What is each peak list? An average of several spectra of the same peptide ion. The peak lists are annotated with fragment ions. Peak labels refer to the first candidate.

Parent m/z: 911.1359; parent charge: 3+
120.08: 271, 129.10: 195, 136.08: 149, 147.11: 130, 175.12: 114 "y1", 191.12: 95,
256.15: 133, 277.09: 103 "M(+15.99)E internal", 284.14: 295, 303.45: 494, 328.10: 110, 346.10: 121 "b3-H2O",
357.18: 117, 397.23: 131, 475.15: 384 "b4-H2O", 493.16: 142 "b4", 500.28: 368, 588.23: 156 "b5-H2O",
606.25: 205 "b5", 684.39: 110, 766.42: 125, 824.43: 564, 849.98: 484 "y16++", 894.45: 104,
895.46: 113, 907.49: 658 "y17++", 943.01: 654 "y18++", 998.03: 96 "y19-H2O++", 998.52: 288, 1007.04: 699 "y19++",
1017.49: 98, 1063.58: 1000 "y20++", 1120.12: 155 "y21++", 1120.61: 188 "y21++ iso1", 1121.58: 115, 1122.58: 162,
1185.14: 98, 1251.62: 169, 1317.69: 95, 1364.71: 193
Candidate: ESM(+15.99)EIIQAN(+0.98)GATLAGVLISLDRQER
How sure: 0.90
Alternatives: none
Modified residues: oxidation on M3 and deamidation on N9; Elemental formula: C114H195N33O42S; Monoisotopic mass: 2730.3858 Da; Intensity explained: 52%; Source protein: Orotate phosphoribosyltransferase (pyrE, P0A7E3); Species: Escherichia coli; Residues the ladder does not order: E1-E4, G10-E24

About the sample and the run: The sample material stems from Escherichia coli. Precursors were fragmented using HCD.